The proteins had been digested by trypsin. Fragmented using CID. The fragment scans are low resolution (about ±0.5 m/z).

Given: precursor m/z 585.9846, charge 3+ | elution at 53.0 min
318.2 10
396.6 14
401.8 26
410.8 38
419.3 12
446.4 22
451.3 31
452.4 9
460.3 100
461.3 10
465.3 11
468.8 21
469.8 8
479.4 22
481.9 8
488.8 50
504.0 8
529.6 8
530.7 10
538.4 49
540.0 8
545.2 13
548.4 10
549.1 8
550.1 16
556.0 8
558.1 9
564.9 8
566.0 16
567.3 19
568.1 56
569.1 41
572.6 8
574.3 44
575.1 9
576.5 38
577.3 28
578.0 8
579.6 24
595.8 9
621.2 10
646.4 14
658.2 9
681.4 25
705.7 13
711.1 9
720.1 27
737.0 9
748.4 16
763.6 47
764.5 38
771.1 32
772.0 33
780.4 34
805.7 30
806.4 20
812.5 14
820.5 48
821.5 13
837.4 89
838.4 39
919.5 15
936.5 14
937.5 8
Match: IHNIGATLVGVDTFGNK
Estimated confidence: very high
Explained intensity: 47%
Order not fixed by the main ion series: I1-L8
Peaks accounted for:
y3 318.2
y4 465.3
y6 681.4
y7 780.4
y8 837.4
y8++ 419.3
y9 936.5
y9++ 468.8
b8 820.5
b8++ 410.8
b9 919.5
b9++ 460.3
b10++ 488.8
b11++ 538.4
b12++ 595.8
b13++ 646.4
b14++ 720.1
b15++ 748.4
b16++ 805.7
b11-H2O++ 529.6
b8 13C 821.5
y8 13C 838.4
y9 13C 937.5